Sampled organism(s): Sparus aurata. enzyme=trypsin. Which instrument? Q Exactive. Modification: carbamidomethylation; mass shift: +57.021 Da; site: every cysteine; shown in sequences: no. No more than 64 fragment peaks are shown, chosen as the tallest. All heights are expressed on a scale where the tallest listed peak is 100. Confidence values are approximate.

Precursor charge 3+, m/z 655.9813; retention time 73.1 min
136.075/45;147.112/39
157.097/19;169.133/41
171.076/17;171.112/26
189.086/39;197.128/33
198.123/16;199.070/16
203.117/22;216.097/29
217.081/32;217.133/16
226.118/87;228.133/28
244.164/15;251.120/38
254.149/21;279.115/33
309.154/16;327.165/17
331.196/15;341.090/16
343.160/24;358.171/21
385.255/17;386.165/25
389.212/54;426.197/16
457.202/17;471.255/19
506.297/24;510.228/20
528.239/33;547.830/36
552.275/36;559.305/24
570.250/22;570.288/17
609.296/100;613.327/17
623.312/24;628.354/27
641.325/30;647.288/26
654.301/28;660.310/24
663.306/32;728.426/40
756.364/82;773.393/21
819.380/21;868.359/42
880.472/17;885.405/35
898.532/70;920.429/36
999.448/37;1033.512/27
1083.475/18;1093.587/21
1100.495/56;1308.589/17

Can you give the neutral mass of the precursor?
Using (m/z − 1.00728) × 3, the mass is 1964.922 Da.

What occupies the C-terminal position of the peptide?
That is lysine (K).

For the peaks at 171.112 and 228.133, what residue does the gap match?
Gap: 57.021 | Match: glycine (G) | Residue mass: 57.021

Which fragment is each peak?
147.112 y1 | 389.212 y4 | 552.275 y5 | 609.296 y6 | 756.364 y7 | 885.405 y8 | 999.448 y9 | 1100.495 y10 | 663.306 y12²⁺ | 171.112 b2 | 228.133 b3 | 343.160 b4 | 570.288 b7 | 641.325 b8 | 1083.475 y10-NH3 | 1308.589 y12-NH3 | 654.301 y12-H2O²⁺ | 623.312 b8-H2O | 613.327 a8 | 309.154 int(PQT-H2O) | 327.165 int(PQT) | 570.250 int(PQTNE) | 136.075 imm. Y

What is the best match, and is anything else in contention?
IGGDGVAAPQTNEFGYGGQK (confidence 99%)

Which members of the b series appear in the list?
b2, b3, b4, b7 and b8.

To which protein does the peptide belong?
Far upstream element (FUSE) binding protein 1 (FUBP1, A0A671VBB2), residues 36 to 55.

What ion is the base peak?
Assignment for m/z 609.296: y6, i.e. the last 6 residues (GYGGQK), charge 1+.

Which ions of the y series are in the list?
y1, y4, y5, y6, y7, y8, y9, y10 and y12.